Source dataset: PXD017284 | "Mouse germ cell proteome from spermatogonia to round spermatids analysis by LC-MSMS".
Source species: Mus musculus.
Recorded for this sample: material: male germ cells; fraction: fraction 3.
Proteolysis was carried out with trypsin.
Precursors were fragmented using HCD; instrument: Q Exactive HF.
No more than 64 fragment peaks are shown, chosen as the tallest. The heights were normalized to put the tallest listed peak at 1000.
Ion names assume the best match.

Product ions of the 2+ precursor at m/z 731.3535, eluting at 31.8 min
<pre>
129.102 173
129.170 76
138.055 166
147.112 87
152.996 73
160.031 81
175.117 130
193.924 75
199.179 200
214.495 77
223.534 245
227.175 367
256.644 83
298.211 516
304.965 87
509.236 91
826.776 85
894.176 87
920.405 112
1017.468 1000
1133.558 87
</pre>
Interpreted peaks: y_1 +K 147.112, y_8 920.405, y_9 +P 1017.468, y_9^2+ 509.236, b_2 +LL 227.175, b_3 +A 298.211, y_1-H2O 129.102, a_2 199.179
Candidates, best first: {"LLAM(ox)PPNETC(cam)TAK": "probable, 90%"}
Calculated monoisotopic mass: 1460.7003 Da
Precursor mass error: -5.4 ppm
Share of listed intensity explained: 65%
Backbone bonds with an ion: 5 of 12
Taxon: Mus musculus
Measured neutral mass: 1460.692 Da
Residues the ladder does not order: P6-A12